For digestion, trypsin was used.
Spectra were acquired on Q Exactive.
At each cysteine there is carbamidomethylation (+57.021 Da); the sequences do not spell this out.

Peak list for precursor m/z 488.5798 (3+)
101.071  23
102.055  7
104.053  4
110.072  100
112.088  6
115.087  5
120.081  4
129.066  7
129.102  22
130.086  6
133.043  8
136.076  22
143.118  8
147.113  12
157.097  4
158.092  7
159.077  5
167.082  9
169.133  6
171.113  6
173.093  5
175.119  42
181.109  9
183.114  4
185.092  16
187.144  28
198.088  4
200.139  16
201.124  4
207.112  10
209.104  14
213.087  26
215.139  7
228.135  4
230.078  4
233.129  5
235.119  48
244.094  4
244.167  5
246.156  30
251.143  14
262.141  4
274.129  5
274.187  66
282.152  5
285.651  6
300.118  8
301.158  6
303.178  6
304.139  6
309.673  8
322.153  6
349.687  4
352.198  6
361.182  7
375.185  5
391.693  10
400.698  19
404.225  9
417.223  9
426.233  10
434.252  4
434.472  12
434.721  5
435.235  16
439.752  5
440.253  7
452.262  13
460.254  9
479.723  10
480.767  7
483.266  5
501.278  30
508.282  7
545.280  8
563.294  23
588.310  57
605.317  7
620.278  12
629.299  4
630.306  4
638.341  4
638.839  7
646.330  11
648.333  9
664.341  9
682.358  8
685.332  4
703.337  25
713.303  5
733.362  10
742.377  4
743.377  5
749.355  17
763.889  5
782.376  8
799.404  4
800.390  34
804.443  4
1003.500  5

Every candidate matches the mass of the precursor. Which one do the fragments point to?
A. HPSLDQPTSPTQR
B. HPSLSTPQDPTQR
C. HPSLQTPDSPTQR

C - HPSLQTPDSPTQR.

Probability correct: 99%
Peaks accounted for: 175.119: y1 | 303.178: y2 | 404.225: y3 | 501.278: y4 | 251.143: y4^2 | 588.310: y5 | 703.337: y6 | 800.390: y7 | 400.698: y7^2 | 235.119: b2 | 322.153: b3 | 435.235: b4 | 563.294: b5 | 282.152: b5^2 | 664.341: b6 | 158.092: y1-17 | 483.266: y4-18 | 285.651: y5-18^2 | 685.332: y6-18 | 782.376: y7-18 | 391.693: y7-18^2 | 304.139: b3-18 | 417.223: b4-18 | 545.280: b5-18 | 646.330: b6-18 | 743.377: b7-18 | 157.097: internal-PS-28 | 167.082: internal-PS-18 | 183.114: internal-SL-18 | 185.092: internal-PS | 201.124: internal-SL | 213.087: internal-PD | 300.118: internal-PDS | 426.233: internal-PSLQ | 440.253: internal-LQTP | 101.071: imm. Q | 110.072: imm. H | 112.088: imm. R-17